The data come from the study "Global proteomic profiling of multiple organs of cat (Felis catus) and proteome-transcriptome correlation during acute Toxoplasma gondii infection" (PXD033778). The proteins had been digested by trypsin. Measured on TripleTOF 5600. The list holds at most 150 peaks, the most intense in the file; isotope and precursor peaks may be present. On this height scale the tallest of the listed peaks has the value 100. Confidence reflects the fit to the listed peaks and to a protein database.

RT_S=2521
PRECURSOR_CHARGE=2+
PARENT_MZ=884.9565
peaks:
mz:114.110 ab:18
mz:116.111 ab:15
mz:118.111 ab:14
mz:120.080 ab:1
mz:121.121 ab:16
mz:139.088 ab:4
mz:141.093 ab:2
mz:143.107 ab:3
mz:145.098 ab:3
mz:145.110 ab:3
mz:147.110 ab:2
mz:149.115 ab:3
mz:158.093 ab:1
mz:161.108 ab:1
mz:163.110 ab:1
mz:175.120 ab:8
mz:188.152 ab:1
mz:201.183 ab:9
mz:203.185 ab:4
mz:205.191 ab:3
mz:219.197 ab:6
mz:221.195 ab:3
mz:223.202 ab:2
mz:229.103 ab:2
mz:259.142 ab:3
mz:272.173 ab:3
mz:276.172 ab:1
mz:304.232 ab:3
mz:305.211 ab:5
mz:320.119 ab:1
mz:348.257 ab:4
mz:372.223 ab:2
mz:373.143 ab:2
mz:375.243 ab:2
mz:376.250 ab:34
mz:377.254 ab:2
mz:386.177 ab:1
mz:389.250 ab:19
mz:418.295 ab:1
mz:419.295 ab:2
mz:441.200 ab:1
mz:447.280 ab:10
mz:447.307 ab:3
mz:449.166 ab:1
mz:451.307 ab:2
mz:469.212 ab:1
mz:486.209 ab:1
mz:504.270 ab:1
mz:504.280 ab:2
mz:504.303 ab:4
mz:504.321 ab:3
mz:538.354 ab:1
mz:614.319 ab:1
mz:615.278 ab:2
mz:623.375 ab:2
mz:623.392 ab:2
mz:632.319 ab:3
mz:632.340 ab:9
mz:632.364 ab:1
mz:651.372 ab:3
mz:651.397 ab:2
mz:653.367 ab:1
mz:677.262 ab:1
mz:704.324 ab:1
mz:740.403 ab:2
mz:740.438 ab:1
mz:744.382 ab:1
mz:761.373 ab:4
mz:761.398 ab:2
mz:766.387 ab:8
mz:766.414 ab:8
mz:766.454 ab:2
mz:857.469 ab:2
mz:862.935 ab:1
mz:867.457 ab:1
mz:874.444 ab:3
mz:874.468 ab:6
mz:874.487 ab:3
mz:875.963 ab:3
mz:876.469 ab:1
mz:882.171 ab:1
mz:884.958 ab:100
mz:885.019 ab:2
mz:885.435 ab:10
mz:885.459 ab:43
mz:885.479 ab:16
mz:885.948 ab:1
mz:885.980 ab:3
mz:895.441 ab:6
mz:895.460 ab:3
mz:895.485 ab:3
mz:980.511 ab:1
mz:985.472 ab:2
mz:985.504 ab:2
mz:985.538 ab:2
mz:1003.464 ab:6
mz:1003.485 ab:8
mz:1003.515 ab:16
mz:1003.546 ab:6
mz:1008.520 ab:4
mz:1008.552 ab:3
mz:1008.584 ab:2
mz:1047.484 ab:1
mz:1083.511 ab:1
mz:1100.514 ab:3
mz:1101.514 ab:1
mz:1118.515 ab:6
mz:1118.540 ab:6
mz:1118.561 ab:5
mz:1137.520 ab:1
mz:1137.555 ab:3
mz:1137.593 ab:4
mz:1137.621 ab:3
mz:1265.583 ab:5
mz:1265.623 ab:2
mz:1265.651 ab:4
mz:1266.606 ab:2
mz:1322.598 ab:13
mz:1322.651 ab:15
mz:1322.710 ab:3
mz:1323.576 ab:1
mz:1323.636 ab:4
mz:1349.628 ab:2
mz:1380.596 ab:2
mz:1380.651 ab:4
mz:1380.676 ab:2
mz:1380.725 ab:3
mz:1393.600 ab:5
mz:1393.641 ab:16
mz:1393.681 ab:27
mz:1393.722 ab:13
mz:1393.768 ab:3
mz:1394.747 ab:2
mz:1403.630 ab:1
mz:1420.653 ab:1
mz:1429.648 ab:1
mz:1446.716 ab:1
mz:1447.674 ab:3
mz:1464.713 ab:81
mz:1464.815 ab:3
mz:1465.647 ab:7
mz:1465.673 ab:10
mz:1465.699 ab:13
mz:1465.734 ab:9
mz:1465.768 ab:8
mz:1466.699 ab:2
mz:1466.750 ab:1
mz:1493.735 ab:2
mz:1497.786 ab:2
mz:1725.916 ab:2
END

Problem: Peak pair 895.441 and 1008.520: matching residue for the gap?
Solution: It works out to 113.079, which fits leucine or isoleucine (L/I) (residue mass 113.084).

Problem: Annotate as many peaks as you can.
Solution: 114.110 -> reporter ion, 116.111 -> reporter ion, 118.111 -> reporter ion, 121.121 -> reporter ion, 158.093 -> y1-NH3, 175.120 -> y1, 259.142 -> y2-NH3, 305.211 -> cleaved tag, 348.257 -> a1, 372.223 -> y3-NH3, 376.250 -> b1, 377.254 -> b1 M+1, 389.250 -> y3, 419.295 -> a2, 447.280 -> b2, 449.166 -> internal-GFDE, 504.280 -> y4, 504.303 -> b3, 614.319 -> y5-H2O, 623.375 -> a4, 632.340 -> y5, 651.372 -> b4, 761.373 -> y6, 766.414 -> b5, 874.468 -> y7, 875.963 -> p-H2O^2+, 876.469 -> p-H2O^2+ M+1, 895.441 -> b6, 985.504 -> y8-H2O, 1003.515 -> y8, 1008.520 -> b7, 1100.514 -> y9-H2O, 1101.514 -> y9-H2O M+1, 1118.540 -> y9, 1137.555 -> b8, 1265.583 -> y10, 1265.623 -> b9, 1322.598 -> y11, 1380.651 -> b10, 1393.641 -> y12, 1465.734 -> a11, 1493.735 -> b11

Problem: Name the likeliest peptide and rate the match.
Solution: (+304.21)-AAGFDEIEQDLTR [very high]

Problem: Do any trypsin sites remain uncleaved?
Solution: None.

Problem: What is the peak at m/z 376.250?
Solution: At m/z 376.250 the ion is b1, which denotes the first residue (A), charge 1+.